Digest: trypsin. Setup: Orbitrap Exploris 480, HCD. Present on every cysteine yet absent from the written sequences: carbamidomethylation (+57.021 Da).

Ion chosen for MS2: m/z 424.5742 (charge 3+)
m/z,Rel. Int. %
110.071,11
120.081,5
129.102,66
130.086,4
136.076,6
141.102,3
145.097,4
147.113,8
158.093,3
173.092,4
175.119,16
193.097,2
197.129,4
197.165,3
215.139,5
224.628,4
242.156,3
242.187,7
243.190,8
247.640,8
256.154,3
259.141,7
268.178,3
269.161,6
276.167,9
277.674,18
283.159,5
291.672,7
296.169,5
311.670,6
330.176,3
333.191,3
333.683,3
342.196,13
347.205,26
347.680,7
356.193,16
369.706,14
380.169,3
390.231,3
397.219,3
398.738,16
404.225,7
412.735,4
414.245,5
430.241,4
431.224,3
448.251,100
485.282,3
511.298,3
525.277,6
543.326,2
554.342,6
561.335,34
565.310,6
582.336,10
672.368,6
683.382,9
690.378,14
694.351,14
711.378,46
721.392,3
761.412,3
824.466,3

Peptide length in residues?
11 amino acid residues.

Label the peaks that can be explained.
448.251: y4; 711.378: b6; 561.335: y5; 347.205: y3; 356.193: b6++; 175.119: y1; 690.378: y6; 694.351: b6-NH3; 582.336: b5; 683.382: a6; 276.167: y2; 247.640: b4-NH3++; 259.141: y2-NH3; 291.672: b5++; 404.225: b7-NH3++; 347.680: b6-NH3++; 554.342: a5; 672.368: y6-H2O; 565.310: b5-NH3; 414.245: b3; 215.139: internal-IT; 283.159: b5-NH3++; 145.097: internal-TA-CO; 224.628: y4++; 173.092: internal-TA; 197.129: internal-IT-H2O; 412.735: b7++; 430.241: y4-H2O; 761.412: y7; 397.219: b3-NH3; 158.093: y1-NH3; 268.178: b2-NH3; 824.466: b7; 256.154: b4++; 330.176: y3-NH3; 431.224: y4-NH3; 511.298: b4; 543.326: y5-H2O

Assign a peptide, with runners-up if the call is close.
KREPAEITATR
Posterior probability: 99%
Other candidates: none in contention

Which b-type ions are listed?
b3, b4, b5, b6 and b7.

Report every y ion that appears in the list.
y1, y2, y3, y4, y5, y6 and y7.

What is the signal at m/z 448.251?
At m/z 448.251: y4, corresponding to the last 4 residues (TATR), charge 1+.

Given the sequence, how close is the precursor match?
The m/z should be 424.5737 in theory, so the error is +1.1 ppm.